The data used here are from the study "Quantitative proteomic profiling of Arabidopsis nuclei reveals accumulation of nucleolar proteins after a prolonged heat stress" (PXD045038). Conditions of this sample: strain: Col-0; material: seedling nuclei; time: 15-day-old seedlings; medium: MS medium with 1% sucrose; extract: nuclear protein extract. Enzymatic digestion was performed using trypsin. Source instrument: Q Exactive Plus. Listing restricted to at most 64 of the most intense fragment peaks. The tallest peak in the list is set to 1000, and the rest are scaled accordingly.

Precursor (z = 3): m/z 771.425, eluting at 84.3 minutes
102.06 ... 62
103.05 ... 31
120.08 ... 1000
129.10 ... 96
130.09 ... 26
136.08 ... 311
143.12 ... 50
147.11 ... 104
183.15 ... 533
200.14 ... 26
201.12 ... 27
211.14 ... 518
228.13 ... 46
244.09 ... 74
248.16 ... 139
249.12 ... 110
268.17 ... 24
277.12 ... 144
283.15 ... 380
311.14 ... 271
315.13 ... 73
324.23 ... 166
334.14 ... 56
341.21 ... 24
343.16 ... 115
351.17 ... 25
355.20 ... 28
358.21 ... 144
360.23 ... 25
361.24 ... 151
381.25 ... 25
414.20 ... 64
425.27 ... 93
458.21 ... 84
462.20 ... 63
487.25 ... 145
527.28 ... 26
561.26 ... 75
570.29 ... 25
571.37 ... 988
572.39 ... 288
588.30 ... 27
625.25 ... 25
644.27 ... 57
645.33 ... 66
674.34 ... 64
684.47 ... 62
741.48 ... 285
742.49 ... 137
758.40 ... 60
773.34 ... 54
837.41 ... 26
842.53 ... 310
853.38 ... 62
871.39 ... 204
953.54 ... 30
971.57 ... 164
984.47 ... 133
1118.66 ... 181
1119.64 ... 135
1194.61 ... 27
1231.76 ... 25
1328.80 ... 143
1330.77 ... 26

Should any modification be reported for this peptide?
No, there is none to report.

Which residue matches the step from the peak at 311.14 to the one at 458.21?
The gap comes to 147.07. The residue that fits is phenylalanine (F), residue mass 147.07.

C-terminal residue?
Residue: lysine (K).

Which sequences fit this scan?
FYFADQVLPLFETGIPLLTK - very high, 99%

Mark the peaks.
147.11: y1 | 248.16: y2 | 361.24: y3 | 571.37: y5 | 684.47: y6 | 741.48: y7 | 842.53: y8 | 971.57: y9 | 1118.66: y10 | 1328.80: y12 | 311.14: b2 | 458.21: b3 | 644.27: b5 | 871.39: b7 | 984.47: b8 | 1194.61: b10 | 129.10: y1-H2O | 130.09: y1-NH3 | 953.54: y9-H2O | 853.38: b7-H2O | 283.15: a2 | 183.15: int(LP-CO) | 200.14: int(QV-CO) | 211.14: int(LP) | 228.13: int(QV) | 244.09: int(DQ) | 268.17: int(GIP) | 315.13: int(ADQ) | 324.23: int(LPL) | 334.14: int(FAD) | 341.21: int(QVL) | 358.21: int(PLF) | 381.25: int(GIPL) | 414.20: int(ADQV) | 425.27: int(PLLT) | 462.20: int(FADQ) | 487.25: int(PLFE) | 588.30: int(PLFET) | 102.06: Imm-E | 120.08: Imm-F | 136.08: Imm-Y

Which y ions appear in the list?
y1, y2, y3, y5, y6, y7, y8, y9, y10 and y12.

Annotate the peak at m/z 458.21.
m/z 458.21 represents b3, namely the first 3 residues (FYF), charge 1+.